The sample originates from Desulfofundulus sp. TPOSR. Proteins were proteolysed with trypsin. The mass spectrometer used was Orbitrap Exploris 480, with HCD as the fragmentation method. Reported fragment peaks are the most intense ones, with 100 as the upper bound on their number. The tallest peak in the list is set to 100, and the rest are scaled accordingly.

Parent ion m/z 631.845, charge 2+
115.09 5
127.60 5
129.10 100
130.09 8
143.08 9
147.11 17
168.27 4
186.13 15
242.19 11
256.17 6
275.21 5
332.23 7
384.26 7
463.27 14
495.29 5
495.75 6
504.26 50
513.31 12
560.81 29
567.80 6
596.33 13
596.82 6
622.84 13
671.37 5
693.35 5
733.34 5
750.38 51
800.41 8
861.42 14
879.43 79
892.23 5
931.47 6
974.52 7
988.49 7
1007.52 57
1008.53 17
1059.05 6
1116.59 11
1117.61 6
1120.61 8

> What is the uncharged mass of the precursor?
M = (m/z − 1.00728) × 2 = 1261.675 Da.

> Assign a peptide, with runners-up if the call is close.
AAIKEGTEMGKK, firm

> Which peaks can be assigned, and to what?
a2 115.09
y1-H2O 129.10
y1-NH3 130.09
b2 143.08
y1 147.11
int. GK 186.13
int. IK 242.19
b3 256.17
y2 275.21
y3 332.23
b4 384.26
y4 463.27
b5-H2O 495.29
y9-NH3(2+) 495.75
y9(2+) 504.26
b5 513.31
y10(2+) 560.81
y11(2+) 596.33
parent-H2O(2+) 622.84
b7 671.37
y6 693.35
y7 750.38
b8 800.41
y8-H2O 861.42
y8 879.43
b9 931.47
b10 988.49
y9 1007.52
b11 1116.59
y10 1120.61

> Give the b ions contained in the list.
b2, b3, b4, b5, b7, b8, b9, b10 and b11.